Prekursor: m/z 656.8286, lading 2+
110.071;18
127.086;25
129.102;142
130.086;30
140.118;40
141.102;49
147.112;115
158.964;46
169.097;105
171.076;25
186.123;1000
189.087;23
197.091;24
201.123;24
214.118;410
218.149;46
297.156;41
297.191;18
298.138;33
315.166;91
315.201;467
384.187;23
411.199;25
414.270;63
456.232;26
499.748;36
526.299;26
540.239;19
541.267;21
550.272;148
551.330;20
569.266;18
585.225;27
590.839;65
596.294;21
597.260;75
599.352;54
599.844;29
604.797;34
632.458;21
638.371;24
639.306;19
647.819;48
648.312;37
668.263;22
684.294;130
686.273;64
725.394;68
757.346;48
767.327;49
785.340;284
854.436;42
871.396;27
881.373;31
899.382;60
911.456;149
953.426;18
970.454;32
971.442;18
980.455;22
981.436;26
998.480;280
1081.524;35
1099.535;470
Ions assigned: 147.11 is y1 +K; 218.15 is y2 +A; 315.20 is y3 +P; 414.27 is y4 +V; 551.33 is y5 +H; 725.39 is y7 +SS; 854.44 is y8 +E; 911.46 is y9 +G; 456.23 is y9 2+; 998.48 is y10 +S; 499.75 is y10 2+; 1099.54 is y11 +T; 550.27 is y11 2+; 214.12 is b2 +NV; 315.17 is b3 +T; 899.38 is b9; 129.10 is y1-H2O; 130.09 is y1-NH3; 201.12 is y2-NH3; 297.19 is y3-H2O; 1081.52 is y11-H2O; 541.27 is y11-H2O 2+; 197.09 is b2-NH3; 297.16 is b3-H2O; 298.14 is b3-NH3; 384.19 is b4-H2O; 881.37 is b9-H2O; 186.12 is a2; 647.82 is precursor-H2O 2+; 648.31 is precursor-NH3 2+; 141.10 is internal-PA-CO; 169.10 is internal-PA; 171.08 is internal-TS-H2O; 189.09 is internal-TS; 411.20 is internal-SSHV; 110.07 is imm(H)
Assignment: NVTSGESSHVPAK (0.99)
Molecular formula: C54H89N17O21 | Theoretical neutral mass: 1311.6419 Da | Error: +0.6 ppm | Explained intensity: 77% | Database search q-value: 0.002 | Observed mass: 1311.643 Da | Stretches of unproven order: N1-V2

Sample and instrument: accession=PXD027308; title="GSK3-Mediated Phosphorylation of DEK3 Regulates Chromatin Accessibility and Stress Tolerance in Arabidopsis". The sample is from Arabidopsis thaliana. Proteolytic enzyme: trypsin. Spectra were recorded on Q Exactive using HCD fragmentation.